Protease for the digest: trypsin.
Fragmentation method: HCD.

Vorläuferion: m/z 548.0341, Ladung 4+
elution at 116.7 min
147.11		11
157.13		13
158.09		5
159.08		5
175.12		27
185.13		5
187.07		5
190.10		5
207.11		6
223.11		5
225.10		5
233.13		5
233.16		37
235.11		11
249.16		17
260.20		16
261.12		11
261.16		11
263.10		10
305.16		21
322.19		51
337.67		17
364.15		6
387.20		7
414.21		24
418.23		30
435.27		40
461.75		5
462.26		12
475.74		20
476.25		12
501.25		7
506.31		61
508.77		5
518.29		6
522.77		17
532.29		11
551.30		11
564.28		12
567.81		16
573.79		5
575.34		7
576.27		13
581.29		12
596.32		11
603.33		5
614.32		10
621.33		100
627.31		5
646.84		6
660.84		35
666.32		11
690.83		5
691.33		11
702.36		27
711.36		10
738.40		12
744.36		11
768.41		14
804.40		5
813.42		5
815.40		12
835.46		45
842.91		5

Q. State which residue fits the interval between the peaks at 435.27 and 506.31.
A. With a residue mass of 71.04, alanine (A) matches the gap of 71.04.

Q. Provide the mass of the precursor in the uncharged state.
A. That works out to 2188.107 Da: (m/z − 1.00728) × 4.

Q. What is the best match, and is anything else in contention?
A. YIHSVGVGHLAGETFDAIFR
Assignment confidence: 99%

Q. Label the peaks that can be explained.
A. int. LA-CO at 157.13; y1-NH3 at 158.09; int. GE-CO at 159.08; y1 at 175.12; int. LA at 185.13; int. GE at 187.07; int. HS at 225.10; int. IF-CO at 233.16; int. FD-CO at 235.11; a2 at 249.16; int. IF at 261.16; int. FD at 263.10; y2-NH3 at 305.16; y2 at 322.19; int. TFD at 364.15; b3 at 414.21; y3 at 435.27; b9^2 at 475.74; b4 at 501.25; y4 at 506.31; b10^2 at 532.29; b11^2 at 567.81; b12^2 at 596.32; y5-H2O at 603.33; y5 at 621.33; b13^2 at 660.84; b14-H2O^2 at 702.36; b14^2 at 711.36; b7-H2O at 738.40; y6 at 768.41; b8 at 813.42

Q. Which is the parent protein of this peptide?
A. Hydrolase (AZI87_08870, A0A162GZG4, Bdellovibrio bacteriovorus), residues 50 to 69 (other genes whose proteins hold it: 2).

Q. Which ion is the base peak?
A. At m/z 621.33 the ion is y5, which denotes the last 5 residues (DAIFR), charge 1+.

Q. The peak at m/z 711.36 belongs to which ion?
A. m/z 711.36 is due to b14^2, that is, the first 14 residues (YIHSVGVGHLAGET), charge 2+.